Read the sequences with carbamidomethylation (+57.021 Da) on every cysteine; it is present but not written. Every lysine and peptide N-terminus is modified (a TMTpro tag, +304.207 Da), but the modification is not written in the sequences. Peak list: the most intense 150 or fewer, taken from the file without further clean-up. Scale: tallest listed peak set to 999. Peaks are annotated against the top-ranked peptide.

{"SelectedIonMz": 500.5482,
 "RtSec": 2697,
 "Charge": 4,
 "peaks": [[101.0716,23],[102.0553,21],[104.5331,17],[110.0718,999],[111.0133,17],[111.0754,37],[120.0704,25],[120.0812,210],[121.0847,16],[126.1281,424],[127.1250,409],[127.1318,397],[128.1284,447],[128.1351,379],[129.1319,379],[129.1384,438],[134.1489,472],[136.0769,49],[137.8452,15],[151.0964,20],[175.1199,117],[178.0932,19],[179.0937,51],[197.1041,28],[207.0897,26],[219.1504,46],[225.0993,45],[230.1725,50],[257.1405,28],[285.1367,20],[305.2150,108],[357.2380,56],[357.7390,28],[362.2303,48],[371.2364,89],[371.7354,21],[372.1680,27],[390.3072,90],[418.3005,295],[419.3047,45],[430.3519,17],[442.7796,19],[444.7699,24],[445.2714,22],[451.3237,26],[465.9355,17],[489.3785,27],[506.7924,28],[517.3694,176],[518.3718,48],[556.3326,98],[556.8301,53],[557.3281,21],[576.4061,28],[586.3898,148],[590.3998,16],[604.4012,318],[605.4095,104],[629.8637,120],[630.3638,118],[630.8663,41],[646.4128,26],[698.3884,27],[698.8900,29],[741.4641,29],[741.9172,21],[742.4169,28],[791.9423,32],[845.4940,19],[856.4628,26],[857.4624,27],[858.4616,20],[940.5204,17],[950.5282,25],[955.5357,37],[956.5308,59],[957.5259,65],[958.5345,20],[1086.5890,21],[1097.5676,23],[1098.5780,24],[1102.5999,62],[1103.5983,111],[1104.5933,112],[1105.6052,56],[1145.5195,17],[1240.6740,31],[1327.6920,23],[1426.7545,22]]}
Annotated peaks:
* 175.1199 = y1 +R
* 506.7924 = y5++
* 556.3326 = y6++ +V
* 629.8637 = y7++ +F
* 698.3884 = y8++ +H
* 465.9355 = y8+++
* 741.9172 = y9++ +S
* 418.3005 = b1 +L
* 517.3694 = b2 +V
* 604.4012 = b3 +S
* 741.4641 = b4 +H
* 371.2364 = b4++
* 444.7699 = b5++ +F
* 590.3998 = y2-NH3
* 586.3898 = b3-H2O
* 362.2303 = b4-H2O++
* 390.3072 = a1
* 489.3785 = a2
* 576.4061 = a3
* 197.1041 = internal SH-CO
* 207.0897 = internal SH-H2O
* 225.0993 = internal SH
* 257.1405 = internal HF-CO
* 285.1367 = internal HF
* 372.1680 = internal SHF
* 102.0553 = E immonium
* 110.0718 = H immonium
* 120.0812 = F immonium
* 305.2150 = intact tag
* 126.1281 = reporter
* 127.1250 = reporter
* 127.1318 = reporter
* 128.1284 = reporter
* 128.1351 = reporter
* 129.1319 = reporter
* 129.1384 = reporter
* 134.1489 = reporter
* 111.0754 = H immonium 13C
* 121.0847 = F immonium 13C
* 371.7354 = b4++ 13C
* 419.3047 = b1 13C
* 445.2714 = b5++ 13C
* 518.3718 = b2 13C
* 556.8301 = y6++ 13C
* 557.3281 = y6++ 13C2
* 605.4095 = b3 13C
* 630.3638 = y7++ 13C
* 630.8663 = y7++ 13C2
* 698.8900 = y8++ 13C
* 742.4169 = y9++ 13C
Peptide call: LVSHFVEEFKR (99%)
PTMs: only the fixed ones; Chemical formula: C81[13C]14H149N19[15N]4O23; Share of listed intensity explained: 84%; Bonds covered: 7 of 10; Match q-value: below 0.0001; Measured neutral mass: 1998.164 Da; Residues the ladder does not order: E7-K10

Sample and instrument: This one is from Mus musculus. Sample conditions: material: medial prefrontal cortex. The digest was prepared with trypsin. The mass spectrometer used for acquisition was Orbitrap Fusion Lumos.